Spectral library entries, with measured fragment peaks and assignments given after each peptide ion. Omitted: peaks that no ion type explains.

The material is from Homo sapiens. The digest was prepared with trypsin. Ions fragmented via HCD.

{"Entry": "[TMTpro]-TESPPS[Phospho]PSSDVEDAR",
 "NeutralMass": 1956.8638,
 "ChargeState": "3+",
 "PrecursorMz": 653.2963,
 "data": {"157.097": [6, "internal-SP-CO"],"158.092": [6, "y1-NH3"],"167.081": [13, "internal-SP-H2O"],"175.119": [14, "y1"],"185.092": [5, "internal-SP"],"195.113": [3, "internal-PP"],"229.129": [4, "y2-NH3"],"246.156": [65, "y2"],"305.214": [4, "tag ion"],"361.183": [6, "y3"],"362.111": [7, "internal-PPS[Phospho]"],"378.266": [3, "a1"],"387.151": [3, "internal-PSSD"],"406.261": [17, "b1"],"488.221": [5, "y9^2"],"490.224": [6, "y4"],"507.309": [7, "a2"],"517.292": [3, "b2-H2O"],"522.732": [15, "y10-H3PO4^2"],"535.303": [45, "b2"],"589.292": [21, "y5"],"594.340": [20, "a3"],"604.325": [33, "b3-H2O"],"619.785": [8, "y12-H3PO4^2"],"622.335": [100, "b3"],"668.772": [7, "y12^2"],"704.319": [9, "y6"],"791.350": [21, "y7"],"860.373": [3, "y8-H2O"],"878.382": [27, "y8"],"885.460": [9, "b6-H3PO4"],"975.435": [18, "y9"],"1044.457": [8, "y10-H3PO4"],"1141.509": [42, "y11-H3PO4"]}}
Posterior probability: 99%

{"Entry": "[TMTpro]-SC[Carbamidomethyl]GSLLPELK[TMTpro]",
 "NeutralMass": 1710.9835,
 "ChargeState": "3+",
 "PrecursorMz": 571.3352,
 "data": {"199.107": [34, "internal-PE-CO"],"227.102": [35, "internal-PE"],"305.213": [9, "tag ion"],"340.186": [5, "internal-LPE"],"392.245": [10, "b1"],"395.753": [28, "y4^2"],"451.318": [57, "y1"],"524.280": [3, "a2"],"552.274": [9, "b2"],"564.402": [52, "y2"],"609.297": [21, "b3"],"668.333": [22, "a4"],"675.435": [8, "y3-H2O"],"678.318": [50, "b4-H2O"],"693.444": [29, "y3"],"696.328": [90, "b4"],"772.485": [2, "y4-H2O"],"781.417": [28, "a5"],"790.496": [79, "y4"],"791.401": [14, "b5-H2O"],"809.412": [100, "b5"],"894.499": [6, "a6"],"922.496": [26, "b6"]}}
Posterior probability: 99%

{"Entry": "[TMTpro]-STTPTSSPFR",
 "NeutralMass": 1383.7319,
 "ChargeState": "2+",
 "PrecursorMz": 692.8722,
 "data": {"120.081": [42, "imm F"],"158.092": [26, "y1-NH3"],"175.119": [91, "y1"],"305.160": [31, "y2-NH3"],"305.214": [26, "tag ion"],"392.245": [32, "b1"],"402.213": [100, "y3-NH3"],"419.239": [36, "y3"],"489.244": [18, "y4-NH3"],"493.293": [22, "b2"],"506.271": [20, "y4"],"566.345": [15, "a3"],"576.330": [17, "b3-H2O"],"594.340": [69, "b3"],"683.867": [27, "precursor-H2O^2"],"774.376": [26, "y7-NH3"],"791.401": [65, "y7"],"792.444": [12, "b5"],"879.473": [15, "b6"],"892.450": [21, "y8"],"948.494": [26, "b7-H2O"],"966.504": [32, "b7"],"993.497": [30, "y9"]}}
Posterior probability: 99%

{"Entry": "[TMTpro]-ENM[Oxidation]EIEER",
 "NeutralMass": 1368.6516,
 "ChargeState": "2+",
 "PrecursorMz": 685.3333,
 "data": {"158.092": [4, "y1-NH3"],"175.119": [22, "y1"],"287.135": [3, "y2-NH3"],"304.161": [19, "y2"],"416.177": [1, "y3-NH3"],"434.256": [5, "b1"],"520.304": [6, "a2"],"546.287": [7, "y4"],"548.298": [5, "b2"],"631.335": [2, "b3-CH4SO"],"653.332": [100, "precursor-CH4SO^2"],"657.318": [4, "y5-H2O"],"675.327": [3, "y5"],"758.366": [2, "y6-CH4SO"],"760.377": [9, "b4-CH4SO"],"824.376": [3, "b4"],"872.408": [6, "y7-CH4SO"],"873.460": [4, "b5-CH4SO"],"1002.503": [5, "b6-CH4SO"],"1066.502": [3, "b6"],"1131.544": [2, "b7-CH4SO"]}}
Posterior probability: 99%

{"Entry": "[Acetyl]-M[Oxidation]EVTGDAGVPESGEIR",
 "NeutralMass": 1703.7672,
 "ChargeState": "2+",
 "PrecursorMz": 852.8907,
 "data": {"158.092": [3, "y1-NH3"],"159.076": [2, "internal-TG"],"162.058": [5, "a1"],"175.119": [16, "y1"],"183.112": [12, "internal-VT-H2O"],"187.071": [3, "internal-DA"],"190.053": [67, "b1"],"199.107": [5, "internal-PE-CO"],"201.123": [14, "internal-VT"],"211.107": [2, "internal-EV-H2O"],"227.102": [11, "internal-PE"],"229.118": [2, "internal-EV"],"255.097": [12, "b2-CH4SO"],"271.176": [3, "y2-NH3"],"274.103": [11, "internal-TGD"],"288.202": [13, "y2"],"312.155": [7, "internal-EVT-H2O"],"314.134": [3, "internal-PES"],"319.095": [35, "b2"],"326.171": [3, "internal-VPE"],"330.165": [4, "internal-EVT"],"373.171": [2, "internal-VTGD"],"390.168": [11, "a3"],"418.163": [14, "b3"],"455.210": [4, "b4-CH4SO"],"474.265": [2, "y4"],"500.197": [9, "internal-PESGE"],"519.210": [13, "b4"],"544.270": [2, "y5-NH3"],"558.220": [3, "b5-H2O"],"561.297": [14, "y5"],"613.281": [3, "internal-PESGEI"],"690.339": [2, "y6"],"691.257": [2, "b6"],"762.294": [2, "b7"],"770.364": [6, "y7-NH3"],"787.391": [100, "y7"],"819.315": [2, "b8"],"886.459": [7, "y8"],"943.480": [24, "y9"],"1014.518": [27, "y10"],"1129.544": [7, "y11"],"1186.566": [19, "y12"],"1269.604": [2, "y13-H2O"],"1287.612": [32, "y13"],"1386.679": [3, "y14"],"1515.726": [3, "y15"]}}
Posterior probability: 99%